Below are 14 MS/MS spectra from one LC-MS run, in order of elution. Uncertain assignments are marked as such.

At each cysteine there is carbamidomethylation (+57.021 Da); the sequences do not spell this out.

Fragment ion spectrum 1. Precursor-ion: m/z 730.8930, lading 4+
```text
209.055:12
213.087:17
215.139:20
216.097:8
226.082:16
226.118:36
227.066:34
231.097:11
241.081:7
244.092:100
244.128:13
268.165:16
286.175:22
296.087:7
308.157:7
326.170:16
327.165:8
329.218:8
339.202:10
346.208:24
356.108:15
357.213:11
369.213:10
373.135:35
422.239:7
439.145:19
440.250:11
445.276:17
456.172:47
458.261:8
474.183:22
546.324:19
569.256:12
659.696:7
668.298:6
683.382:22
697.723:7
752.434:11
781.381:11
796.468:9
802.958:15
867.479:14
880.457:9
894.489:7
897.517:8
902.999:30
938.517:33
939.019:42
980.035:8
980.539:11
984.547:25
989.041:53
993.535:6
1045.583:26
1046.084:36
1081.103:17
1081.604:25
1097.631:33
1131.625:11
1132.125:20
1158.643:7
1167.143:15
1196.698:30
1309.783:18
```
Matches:
1. DQETIATALTAAETGHLVLSTLHTVGAAK via the M+1 peak - firm
Matched intensity: 85%
Protein match: Twitching motility protein (Cthe_1106, A3DEF9)
Protein's organism: Acetivibrio thermocellus
Fragment annotation:
- 346.21: y4
- 445.28: y5
- 546.32: y6
- 683.38: y7
- 796.47: y8
- 897.52: y9
- 984.55: y10
- 1097.63: y11
- 1196.70: y12
- 1309.78: y13
- 752.43: y15++
- 802.96: y16++
- 867.48: y17++
- 903.00: y18++
- 938.52: y19++
- 989.04: y20++
- 659.70: y20+++
- 1045.58: y21++
- 1081.10: y22++
- 1131.63: y23++
- 1167.14: y24++
- 244.09: b2
- 373.14: b3
- 474.18: b4
- 894.49: y18-NH3++
- 980.04: y20-H2O++
- 226.08: b2-H2O
- 227.07: b2-NH3
- 356.11: b3-NH3
- 456.17: b4-H2O
- 569.26: b5-H2O
- 216.10: a2
- 213.09: internal ET-H2O
- 215.14: internal TI
- 226.12: internal ATA-H2O
- 231.10: internal ET
- 244.13: internal ATA
- 268.17: internal TIA-H2O
- 286.18: internal TIA
- 357.21: internal IATA
- 939.02: y19++ isotope
- 980.54: y20-H2O++ isotope
- 1046.08: y21++ isotope
- 1081.60: y22++ isotope
- 1132.13: y23++ isotope

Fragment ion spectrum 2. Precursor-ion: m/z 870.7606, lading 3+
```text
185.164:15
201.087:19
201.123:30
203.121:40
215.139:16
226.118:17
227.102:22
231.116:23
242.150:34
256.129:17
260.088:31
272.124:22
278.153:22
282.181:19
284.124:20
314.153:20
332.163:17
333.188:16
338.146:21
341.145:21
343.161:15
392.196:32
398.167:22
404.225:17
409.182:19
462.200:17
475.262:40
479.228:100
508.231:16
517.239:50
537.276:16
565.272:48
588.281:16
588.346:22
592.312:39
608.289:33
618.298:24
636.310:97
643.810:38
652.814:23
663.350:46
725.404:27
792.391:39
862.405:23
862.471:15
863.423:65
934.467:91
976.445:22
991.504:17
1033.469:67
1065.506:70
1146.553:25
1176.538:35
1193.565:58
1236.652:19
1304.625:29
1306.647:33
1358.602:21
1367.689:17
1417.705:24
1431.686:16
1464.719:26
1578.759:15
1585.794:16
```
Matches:
1. VMTATASQGLAFMWEM[Oxidation]LHIAAASR via the M+1 peak - fair
2. VMTATASQGLAFM[Oxidation]WEMLHIAAASR via the M+1 peak - speculative
The site of the modification is ambiguous.
Protein match: Pyruvate synthase subunit PorA (Pyruvate oxidoreductasealpha chain) (POR) (Pyruvic-ferredoxin oxidoreductase subunit alpha) (COPRO5265_1197, B5Y9Q8)
Protein's organism: Coprothermobacter proteolyticus
Fragment annotation, taking the likeliest candidate:
- 333.19: y3
- 404.23: y4
- 475.26: y5
- 588.35: y6
- 725.40: y7
- 1431.69: y12
- 1578.76: y13
- 231.12: b2
- 332.16: b3
- 1236.65: y11-CH4SO
- 1367.69: y12-CH4SO
- 1585.79: y14-CH4SO
- 314.15: b3-H2O
- 203.12: a2

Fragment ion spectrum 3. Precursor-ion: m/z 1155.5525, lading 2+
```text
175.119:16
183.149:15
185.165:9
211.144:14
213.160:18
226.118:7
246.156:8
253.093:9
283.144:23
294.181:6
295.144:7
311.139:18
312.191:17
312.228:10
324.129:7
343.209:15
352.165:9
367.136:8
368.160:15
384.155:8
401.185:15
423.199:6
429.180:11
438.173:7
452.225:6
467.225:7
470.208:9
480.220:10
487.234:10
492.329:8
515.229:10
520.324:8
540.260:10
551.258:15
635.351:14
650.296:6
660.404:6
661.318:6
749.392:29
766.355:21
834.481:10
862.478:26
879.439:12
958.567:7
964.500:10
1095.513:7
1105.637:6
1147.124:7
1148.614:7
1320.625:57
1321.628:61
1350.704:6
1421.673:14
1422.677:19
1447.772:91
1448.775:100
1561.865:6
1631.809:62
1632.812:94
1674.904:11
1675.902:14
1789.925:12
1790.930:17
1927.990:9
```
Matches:
1. YFFGYPITPQSELPEYMAR via the M+1 peak - firm
Matched intensity: 44%
Protein match: 2-oxoglutarate ferredoxin oxidoreductase subunit alpha (SAMN05660923_01080, A0A1H2VD18)
Protein's organism: Tepidimicrobium xylanilyticum
Fragment annotation:
- 175.12: y1
- 246.16: y2
- 540.26: y4
- 766.36: y6
- 879.44: y7
- 1095.51: y9
- 1320.63: y11
- 1421.67: y12
- 1631.81: y14
- 311.14: b2
- 515.23: b4
- 283.14: a2
- 487.23: a4
- 294.18: internal PIT-H2O
- 312.19: internal PIT
- 352.17: internal FFG
- 368.16: internal FGY
- 1321.63: y11 isotope
- 1422.68: y12 isotope
- 1632.81: y14 isotope

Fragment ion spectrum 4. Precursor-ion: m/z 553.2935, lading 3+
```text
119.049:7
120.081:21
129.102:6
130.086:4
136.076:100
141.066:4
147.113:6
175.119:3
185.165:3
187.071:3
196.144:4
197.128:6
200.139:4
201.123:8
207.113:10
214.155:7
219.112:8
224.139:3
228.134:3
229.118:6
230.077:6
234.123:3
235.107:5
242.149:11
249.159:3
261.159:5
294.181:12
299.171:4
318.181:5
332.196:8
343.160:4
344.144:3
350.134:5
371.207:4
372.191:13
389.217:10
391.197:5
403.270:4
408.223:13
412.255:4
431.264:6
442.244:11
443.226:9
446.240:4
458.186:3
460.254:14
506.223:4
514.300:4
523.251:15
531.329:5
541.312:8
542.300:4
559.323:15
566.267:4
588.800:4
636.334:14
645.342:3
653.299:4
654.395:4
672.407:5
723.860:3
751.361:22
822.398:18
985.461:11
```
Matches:
1. QLFAVIYADLDNFK via the M+1 peak - firm
Matched intensity: 85%
Protein match: Stage 0 sporulation protein A homolog (Cthe_1805, A3DGE7)
Protein's organism: Acetivibrio thermocellus
Fragment annotation:
- 147.11: y1
- 294.18: y2
- 408.22: y3
- 523.25: y4
- 636.33: y5
- 751.36: y6
- 822.40: y7
- 985.46: y8
- 242.15: b2
- 389.22: b3
- 460.25: b4
- 559.32: b5
- 672.41: b6
- 129.10: y1-H2O
- 130.09: y1-NH3
- 391.20: y3-NH3
- 506.22: y4-NH3
- 224.14: b2-H2O
- 371.21: b3-H2O
- 372.19: b3-NH3
- 442.24: b4-H2O
- 443.23: b4-NH3
- 541.31: b5-H2O
- 542.30: b5-NH3
- 654.40: b6-H2O
- 214.16: a2
- 531.33: a5
- 187.07: internal AD
- 201.12: internal DL-CO
- 207.11: internal YA-CO
- 219.11: internal FA
- 229.12: internal DL
- 230.08: internal DN
- 235.11: internal YA
- 261.16: internal LF
- 318.18: internal FAV
- 332.20: internal LFA
- 343.16: internal LDN
- 344.14: internal DLD
- 350.13: internal YAD
- 431.26: internal LFAV
- 458.19: internal DLDN
- 120.08: Imm-F
- 136.08: Imm-Y

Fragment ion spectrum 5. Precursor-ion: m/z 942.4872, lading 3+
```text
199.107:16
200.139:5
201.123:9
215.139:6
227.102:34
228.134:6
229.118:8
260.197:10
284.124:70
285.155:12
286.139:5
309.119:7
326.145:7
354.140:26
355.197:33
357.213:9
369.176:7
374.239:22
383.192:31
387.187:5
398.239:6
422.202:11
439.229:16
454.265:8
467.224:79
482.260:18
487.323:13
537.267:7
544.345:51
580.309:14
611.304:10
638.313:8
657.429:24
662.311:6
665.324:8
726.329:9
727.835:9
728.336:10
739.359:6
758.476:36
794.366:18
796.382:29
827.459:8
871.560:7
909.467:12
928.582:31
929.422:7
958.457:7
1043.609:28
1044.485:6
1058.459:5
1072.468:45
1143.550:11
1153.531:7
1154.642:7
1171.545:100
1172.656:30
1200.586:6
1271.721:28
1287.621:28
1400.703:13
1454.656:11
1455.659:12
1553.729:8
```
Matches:
1. LEGLDHEFMVPEGVVEDGLTIGLNLK via the M+1 peak - firm
Matched intensity: 69%
Protein match: DNA-directed RNA polymerase subunit alpha (COPRO5265_0985, B5Y960)
Protein's organism: Coprothermobacter proteolyticus
Fragment annotation:
- 260.20: y2
- 374.24: y3
- 487.32: y4
- 544.35: y5
- 657.43: y6
- 758.48: y7
- 871.56: y8
- 928.58: y9
- 1043.61: y10
- 1172.66: y11
- 1271.72: y12
- 827.46: y16++
- 665.32: b6
- 794.37: b7
- 1072.47: b9
- 1171.55: b10
- 1454.66: b13
- 727.84: b13++
- 1553.73: b14
- 357.21: y3-NH3
- 1154.64: y11-H2O
- 1153.53: b10-H2O
- 215.14: a2
- 1044.49: a9
- 1143.55: a10
- 199.11: internal PE-CO
- 200.14: internal LN-CO
- 201.12: internal LD-CO
- 227.10: internal PE
- 228.13: internal LN
- 229.12: internal LD
- 284.12: internal PEG
- 285.16: internal GLN
- 286.14: internal GLD
- 383.19: internal VPEG
- 387.19: internal DGLT
- 398.24: internal IGLN
- 482.26: internal PEGVV
- 611.30: internal PEGVVE
- 728.34: b13++ isotope
- 1455.66: b13 isotope

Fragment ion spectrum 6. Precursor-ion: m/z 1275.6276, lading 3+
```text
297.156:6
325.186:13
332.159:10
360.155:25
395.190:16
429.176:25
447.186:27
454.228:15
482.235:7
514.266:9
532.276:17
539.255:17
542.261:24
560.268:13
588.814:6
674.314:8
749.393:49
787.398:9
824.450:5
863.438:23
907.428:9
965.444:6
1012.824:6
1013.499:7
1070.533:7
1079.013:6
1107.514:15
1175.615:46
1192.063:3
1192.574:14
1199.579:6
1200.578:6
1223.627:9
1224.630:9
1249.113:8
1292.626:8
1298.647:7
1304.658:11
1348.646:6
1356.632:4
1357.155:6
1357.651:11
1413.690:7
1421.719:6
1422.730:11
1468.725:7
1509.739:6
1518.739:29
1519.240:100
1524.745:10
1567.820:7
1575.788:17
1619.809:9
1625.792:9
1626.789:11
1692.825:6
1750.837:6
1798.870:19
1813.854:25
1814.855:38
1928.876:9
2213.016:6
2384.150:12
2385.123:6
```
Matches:
1. NLPDFSLPNLESLGLGN[Deamidated]IDGMTGYEPSKNPLGSYGR via the M+1 peak - good
Matched intensity: 70%
Protein match: Phosphopentomutase (deoB, A3DD83)
Protein's organism: Acetivibrio thermocellus
Fragment annotation:
- 482.24: y4
- 539.26: y5
- 749.39: y7
- 863.44: y8
- 1175.62: y11
- 1304.66: y12
- 1524.75: y14
- 1625.79: y15
- 1813.85: y17
- 907.43: y17++
- 1928.88: y18
- 1079.01: y20++
- 1107.51: y21++
- 2384.15: y23
- 1192.57: y23++
- 1249.11: y24++
- 1292.63: y25++
- 1357.16: y26++
- 1413.69: y27++
- 1519.24: y29++
- 1575.79: y30++
- 1692.83: y32++
- 1798.87: y34++
- 1199.58: y34+++
- 325.19: b3
- 674.31: b6
- 787.40: b7
- 1348.65: y26-NH3++
- 1422.73: b13-H2O
- 360.16: internal PDF
- 447.19: internal PDFS
- 454.23: internal PNLE
- 560.27: internal PDFSL
- 1357.65: y26++ isotope
- 1626.79: y15 isotope
- 1814.86: y17 isotope

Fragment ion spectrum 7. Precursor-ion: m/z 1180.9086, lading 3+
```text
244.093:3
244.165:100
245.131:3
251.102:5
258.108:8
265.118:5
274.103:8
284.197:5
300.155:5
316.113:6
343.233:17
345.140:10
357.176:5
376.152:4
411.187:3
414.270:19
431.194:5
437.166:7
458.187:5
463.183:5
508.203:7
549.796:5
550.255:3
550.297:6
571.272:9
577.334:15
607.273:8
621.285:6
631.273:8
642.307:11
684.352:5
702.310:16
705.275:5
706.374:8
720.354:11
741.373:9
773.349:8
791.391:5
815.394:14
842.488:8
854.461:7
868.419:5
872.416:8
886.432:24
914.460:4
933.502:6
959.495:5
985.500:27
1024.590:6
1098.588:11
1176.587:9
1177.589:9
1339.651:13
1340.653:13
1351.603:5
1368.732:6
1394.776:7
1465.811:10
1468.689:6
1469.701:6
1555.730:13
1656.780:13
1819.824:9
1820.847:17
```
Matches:
1. M[Oxidation]IGEEAALAVIYSGEAVYTSEYNENLEYAVPK via the M+1 peak - good
Matched intensity: 49%
Protein match: Extracellular solute-binding protein family 1 (Cthe_0747, A3DDF3)
Protein's organism: Acetivibrio thermocellus
Fragment annotation:
- 244.17: y2
- 343.23: y3
- 414.27: y4
- 577.33: y5
- 706.37: y6
- 933.50: y8
- 1176.59: y10
- 1339.65: y11
- 1468.69: y12
- 1555.73: y13
- 1656.78: y14
- 1819.82: y15
- 258.11: internal GEA
- 274.10: internal SGE
- 284.20: internal LAV
- 300.16: internal IGE
- 316.11: internal GEE
- 345.14: internal SGEA
- 357.18: internal ENL
- 437.17: internal YSGE
- 1177.59: y10 isotope
- 1340.65: y11 isotope
- 1469.70: y12 isotope

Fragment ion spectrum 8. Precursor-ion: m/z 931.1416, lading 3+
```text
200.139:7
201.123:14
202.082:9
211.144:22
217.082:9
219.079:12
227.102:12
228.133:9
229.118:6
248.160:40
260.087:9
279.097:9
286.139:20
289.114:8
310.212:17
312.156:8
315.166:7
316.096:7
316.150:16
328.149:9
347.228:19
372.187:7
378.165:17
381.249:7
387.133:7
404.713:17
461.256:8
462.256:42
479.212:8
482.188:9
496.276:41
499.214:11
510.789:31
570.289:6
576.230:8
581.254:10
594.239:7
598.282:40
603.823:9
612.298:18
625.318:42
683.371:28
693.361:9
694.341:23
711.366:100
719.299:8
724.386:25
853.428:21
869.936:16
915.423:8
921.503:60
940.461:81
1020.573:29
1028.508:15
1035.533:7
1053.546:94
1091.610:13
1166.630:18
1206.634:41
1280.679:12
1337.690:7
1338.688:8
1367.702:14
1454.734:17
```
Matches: unidentified

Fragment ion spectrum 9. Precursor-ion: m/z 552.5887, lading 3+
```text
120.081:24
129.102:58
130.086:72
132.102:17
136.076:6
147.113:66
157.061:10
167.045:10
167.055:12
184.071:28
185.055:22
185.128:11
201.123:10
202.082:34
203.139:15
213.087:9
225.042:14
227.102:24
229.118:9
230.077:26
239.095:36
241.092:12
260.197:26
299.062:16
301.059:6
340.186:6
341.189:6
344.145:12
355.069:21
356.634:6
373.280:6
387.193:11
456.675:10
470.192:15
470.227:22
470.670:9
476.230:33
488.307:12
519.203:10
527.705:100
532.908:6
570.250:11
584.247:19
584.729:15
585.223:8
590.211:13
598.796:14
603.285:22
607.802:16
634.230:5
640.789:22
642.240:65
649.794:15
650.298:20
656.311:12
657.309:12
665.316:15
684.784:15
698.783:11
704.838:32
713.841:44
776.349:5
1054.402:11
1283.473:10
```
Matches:
1. NDPDFLAELDDLLK plus a calcium ion in place of two protons (+37.947 Da), site not determined - good
Protein match: Tryptophan synthase beta chain (trpB, A3DFB4)
Protein's organism: Acetivibrio thermocellus
Fragment annotation:
- 147.11: y1
- 260.20: y2
- 373.28: y3
- 488.31: y4
- 607.80: y10++
- 665.32: y11++
- 713.84: y12++
- 476.23: y12+++
- 230.08: b2
- 1283.47: b11
- 129.10: y1-H2O
- 130.09: y1-NH3
- 598.80: y10-H2O++
- 656.31: y11-H2O++
- 704.84: y12-H2O++
- 202.08: a2
- 344.15: internal LDD
- 120.08: Imm-F

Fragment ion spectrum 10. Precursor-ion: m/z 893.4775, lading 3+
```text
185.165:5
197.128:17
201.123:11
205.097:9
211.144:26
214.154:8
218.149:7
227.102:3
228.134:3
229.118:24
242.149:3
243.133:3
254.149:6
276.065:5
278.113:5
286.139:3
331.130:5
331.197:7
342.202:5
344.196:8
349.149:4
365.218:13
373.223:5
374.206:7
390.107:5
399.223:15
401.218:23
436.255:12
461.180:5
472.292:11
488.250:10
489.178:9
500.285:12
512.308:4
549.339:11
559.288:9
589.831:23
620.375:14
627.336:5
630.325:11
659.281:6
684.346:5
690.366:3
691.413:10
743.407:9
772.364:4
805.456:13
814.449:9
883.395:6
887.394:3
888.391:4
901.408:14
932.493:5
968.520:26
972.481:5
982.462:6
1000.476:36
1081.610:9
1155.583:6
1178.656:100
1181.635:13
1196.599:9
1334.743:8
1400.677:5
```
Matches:
1. VEIGIDGCGVPVFGVPLYNAALAFAK via the M+1 peak - firm
Matched intensity: 80%
Protein match: L-asparaginase, thermolabile (COPRO5265_0593, B5Y852)
Protein's organism: Coprothermobacter proteolyticus
Fragment annotation:
- 218.15: y2
- 365.22: y3
- 436.26: y4
- 549.34: y5
- 620.38: y6
- 691.41: y7
- 805.46: y8
- 968.52: y9
- 1081.61: y10
- 1178.66: y11
- 589.83: y11++
- 1334.74: y13
- 229.12: b2
- 342.20: b3
- 399.22: b4
- 512.31: b5
- 627.34: b6
- 901.41: b9
- 1000.48: b10
- 1196.60: b12
- 1400.68: b14
- 883.40: b9-H2O
- 982.46: b10-H2O
- 201.12: a2
- 972.48: a10
- 197.13: internal VP
- 205.10: internal FG
- 211.14: internal PL
- 243.13: internal EI
- 254.15: internal GVP
- 278.11: internal YN
- 286.14: internal GID
- 344.20: internal PVF
- 349.15: internal YNA
- 374.21: internal PLY
- 390.11: internal DGCG
- 401.22: internal PVFG
- 488.25: internal PLYN
- 500.29: internal PVFGV
- 559.29: internal PLYNA
- 630.33: internal PLYNAA

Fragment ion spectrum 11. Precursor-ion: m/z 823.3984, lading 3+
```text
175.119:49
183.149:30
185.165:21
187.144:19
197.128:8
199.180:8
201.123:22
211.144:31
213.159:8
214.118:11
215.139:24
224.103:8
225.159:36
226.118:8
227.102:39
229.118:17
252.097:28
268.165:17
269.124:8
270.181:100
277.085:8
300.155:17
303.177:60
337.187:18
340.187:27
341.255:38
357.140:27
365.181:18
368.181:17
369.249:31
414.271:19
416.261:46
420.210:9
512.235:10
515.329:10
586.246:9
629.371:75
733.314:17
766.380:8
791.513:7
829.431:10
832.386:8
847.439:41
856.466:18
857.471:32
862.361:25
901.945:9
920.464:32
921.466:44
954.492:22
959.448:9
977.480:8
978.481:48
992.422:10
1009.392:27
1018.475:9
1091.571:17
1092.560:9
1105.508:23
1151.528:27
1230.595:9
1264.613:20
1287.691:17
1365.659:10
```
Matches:
1. VGIVPGSDTGAFEM[Oxidation]LMW[Dioxidation]NVLGAR - good
Matched intensity: 40%
Protein match: phosphoserine transaminase (Cthe_0295, A3DC54)
Protein's organism: Acetivibrio thermocellus
Fragment annotation:
- 175.12: y1
- 303.18: y3
- 416.26: y4
- 515.33: y5
- 629.37: y6
- 847.44: y7
- 978.48: y8
- 1091.57: y9
- 270.18: b3
- 369.25: b4
- 954.49: b11
- 1230.60: b13
- 341.26: a4
- 357.14: internal PGSD

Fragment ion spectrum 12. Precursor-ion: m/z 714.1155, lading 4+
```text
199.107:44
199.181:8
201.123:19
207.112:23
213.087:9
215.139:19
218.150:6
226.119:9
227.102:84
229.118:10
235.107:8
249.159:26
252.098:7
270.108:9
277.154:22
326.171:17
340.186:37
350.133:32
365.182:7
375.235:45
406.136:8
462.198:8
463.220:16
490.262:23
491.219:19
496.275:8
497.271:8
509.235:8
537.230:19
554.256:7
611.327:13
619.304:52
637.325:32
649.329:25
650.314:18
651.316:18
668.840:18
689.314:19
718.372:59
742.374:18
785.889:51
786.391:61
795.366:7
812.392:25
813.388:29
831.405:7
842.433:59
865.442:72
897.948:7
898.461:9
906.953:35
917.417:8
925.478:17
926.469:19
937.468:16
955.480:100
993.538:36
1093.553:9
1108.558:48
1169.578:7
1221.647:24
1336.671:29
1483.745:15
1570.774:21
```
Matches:
1. GNGPDLIYLPELSFDIDKFVEDVTR via the M+1 peak - firm
Matched intensity: 88%
Protein match: Pyrophosphate--fructose 6-phosphate 1-phosphotransferase (pfp, A3DCA6)
Protein's organism: Acetivibrio thermocellus
Fragment annotation:
- 375.24: y3
- 490.26: y4
- 619.30: y5
- 718.37: y6
- 865.44: y7
- 993.54: y8
- 497.27: y8++
- 1108.56: y9
- 1221.65: y10
- 611.33: y10++
- 1336.67: y11
- 668.84: y11++
- 1483.75: y12
- 742.37: y12++
- 1570.77: y13
- 785.89: y13++
- 842.43: y14++
- 906.95: y15++
- 955.48: y16++
- 637.33: y16+++
- 1093.55: y18++
- 554.26: b6
- 1169.58: b11
- 897.95: y15-H2O++
- 537.23: b6-NH3
- 649.33: b7-H2O
- 650.31: b7-NH3
- 812.39: b8-H2O
- 925.48: b9-H2O
- 926.47: b9-NH3
- 199.11: internal PE-CO
- 201.12: internal LS
- 207.11: internal SF-CO
- 213.09: internal PD
- 227.10: internal PE
- 229.12: internal DL
- 235.11: internal SF
- 249.16: internal IY-CO
- 270.11: internal GPD
- 277.15: internal IY
- 326.17: internal PDL
- 340.19: internal LPE
- 350.13: internal SFD
- 463.22: internal LSFD
- 689.31: internal PELSFD
- 651.32: b7-NH3 isotope
- 786.39: y13++ isotope

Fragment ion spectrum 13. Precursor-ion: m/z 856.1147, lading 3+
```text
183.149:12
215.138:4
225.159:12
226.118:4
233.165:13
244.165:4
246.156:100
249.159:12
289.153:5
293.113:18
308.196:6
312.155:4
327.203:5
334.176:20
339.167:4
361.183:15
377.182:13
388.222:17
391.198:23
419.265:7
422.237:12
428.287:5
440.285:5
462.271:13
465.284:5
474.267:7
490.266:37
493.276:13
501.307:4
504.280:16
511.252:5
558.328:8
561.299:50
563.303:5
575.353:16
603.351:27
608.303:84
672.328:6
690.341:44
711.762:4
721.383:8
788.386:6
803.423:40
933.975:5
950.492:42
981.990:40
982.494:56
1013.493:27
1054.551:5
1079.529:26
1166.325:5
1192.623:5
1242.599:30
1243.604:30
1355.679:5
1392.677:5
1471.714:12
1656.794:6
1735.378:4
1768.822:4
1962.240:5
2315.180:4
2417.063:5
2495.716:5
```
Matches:
1. IGYIGVPPINADIYEFIESLDAR via the M+1 peak - firm
Matched intensity: 70%
Protein match: 2-hydroxyglutaryl-CoA dehydratase D-component (Cthe_3103, A3DK19)
Protein's organism: Acetivibrio thermocellus
Fragment annotation:
- 246.16: y2
- 361.18: y3
- 474.27: y4
- 561.30: y5
- 690.34: y6
- 803.42: y7
- 950.49: y8
- 1079.53: y9
- 1242.60: y10
- 1355.68: y11
- 981.99: y17++
- 334.18: b3
- 504.28: b5
- 603.35: b6
- 672.33: y6-H2O
- 1192.62: b12-H2O
- 575.35: a6
- 293.11: internal YE
- 308.20: internal PPI
- 391.20: internal GYIG
- 422.24: internal PPIN
- 493.28: internal PPINA
- 511.25: internal PINAD
- 608.30: internal PPINAD
- 982.49: y17++ isotope
- 1243.60: y10 isotope

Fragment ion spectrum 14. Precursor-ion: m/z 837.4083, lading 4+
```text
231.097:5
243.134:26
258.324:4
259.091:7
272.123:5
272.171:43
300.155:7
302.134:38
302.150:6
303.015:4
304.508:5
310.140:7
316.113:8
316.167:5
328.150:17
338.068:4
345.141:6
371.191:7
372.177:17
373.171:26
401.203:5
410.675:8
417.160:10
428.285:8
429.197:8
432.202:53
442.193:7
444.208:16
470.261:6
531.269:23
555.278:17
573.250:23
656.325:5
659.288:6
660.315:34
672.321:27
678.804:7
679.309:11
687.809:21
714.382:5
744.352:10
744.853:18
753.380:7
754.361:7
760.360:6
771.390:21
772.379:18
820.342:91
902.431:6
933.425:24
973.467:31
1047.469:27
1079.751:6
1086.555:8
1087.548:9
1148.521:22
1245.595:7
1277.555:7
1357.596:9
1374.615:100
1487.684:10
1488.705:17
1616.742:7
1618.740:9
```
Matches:
1. SDVAAEVVMALLTGEEIELPETNLCEVCPR via the M+2 peak - firm
Matched intensity: 87%
Protein match: F420-nonreducing hydrogenase (DNK57_05505, A0A842YL44)
Protein's organism: Methanothermobacter thermautotrophicus
Fragment annotation:
- 272.17: y2
- 432.20: y3
- 531.27: y4
- 660.32: y5
- 820.34: y6
- 410.68: y6++
- 933.43: y7
- 1047.47: y8
- 1148.52: y9
- 1277.56: y10
- 1374.62: y11
- 687.81: y11++
- 1487.68: y12
- 744.35: y12++
- 1616.74: y13
- 302.13: b3
- 373.17: b4
- 444.21: b5
- 573.25: b6
- 672.32: b7
- 771.39: b8
- 902.43: b9
- 973.47: b10
- 1086.56: b11
- 1357.60: y11-NH3
- 678.80: y11-H2O++
- 753.38: b8-H2O
- 231.10: internal ET
- 243.13: internal EI
- 259.09: internal EE
- 272.12: internal AAE
- 300.16: internal AEV
- 310.14: internal PET-H2O
- 316.11: internal GEE
- 316.17: internal MAL
- 328.15: internal PET
- 345.14: internal ETN
- 371.19: internal VAAE
- 372.18: internal EEI
- 401.20: internal LTGE
- 417.16: internal TGEE
- 429.20: internal GEEI
- 442.19: internal PETN
- 555.28: internal PETNL
- 679.31: y11-H2O++ isotope
- 744.85: y12++ isotope

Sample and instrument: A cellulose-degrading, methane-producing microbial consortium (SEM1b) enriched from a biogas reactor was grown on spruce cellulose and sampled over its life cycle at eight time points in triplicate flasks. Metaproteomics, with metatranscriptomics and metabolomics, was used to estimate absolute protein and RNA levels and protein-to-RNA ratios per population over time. Sample details: organism: SEM1b microbial consortium (Ruminiclostridium thermocellum, Coprothermobacter proteolyticus, Methanothermobacter thermautotrophicus and others); material: cells from culture; medium: spruce cellulose medium; time: 13 h. Enzyme used for proteolysis: trypsin. Acquisition details: instrument Q Exactive, fragmentation HCD.